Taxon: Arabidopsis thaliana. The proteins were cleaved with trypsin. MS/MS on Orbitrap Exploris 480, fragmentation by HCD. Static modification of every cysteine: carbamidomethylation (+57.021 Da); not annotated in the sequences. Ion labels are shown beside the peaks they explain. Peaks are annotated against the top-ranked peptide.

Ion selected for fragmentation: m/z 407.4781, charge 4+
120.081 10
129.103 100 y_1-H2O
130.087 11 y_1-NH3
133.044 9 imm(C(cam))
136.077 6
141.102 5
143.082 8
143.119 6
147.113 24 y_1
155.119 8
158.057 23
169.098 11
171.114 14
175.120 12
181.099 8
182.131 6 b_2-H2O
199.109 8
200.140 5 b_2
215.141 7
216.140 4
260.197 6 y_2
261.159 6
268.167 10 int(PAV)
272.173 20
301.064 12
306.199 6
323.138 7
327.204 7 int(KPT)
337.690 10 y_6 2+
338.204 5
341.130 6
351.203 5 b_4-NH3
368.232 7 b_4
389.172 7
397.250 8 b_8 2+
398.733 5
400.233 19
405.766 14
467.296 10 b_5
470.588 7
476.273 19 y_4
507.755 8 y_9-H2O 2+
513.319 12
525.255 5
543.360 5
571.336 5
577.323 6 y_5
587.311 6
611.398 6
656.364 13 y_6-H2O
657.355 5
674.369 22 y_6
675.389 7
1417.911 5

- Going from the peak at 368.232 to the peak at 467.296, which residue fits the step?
  A difference of 99.064 is observed; it matches valine (V), residue mass 99.068.

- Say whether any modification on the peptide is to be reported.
  No, there is none to report.

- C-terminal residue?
  The residue is lysine (K).

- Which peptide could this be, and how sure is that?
  1. KAPAVKPTCPTDTLK (prob. 99%)

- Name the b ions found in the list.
  b2, b4, b5 and b8.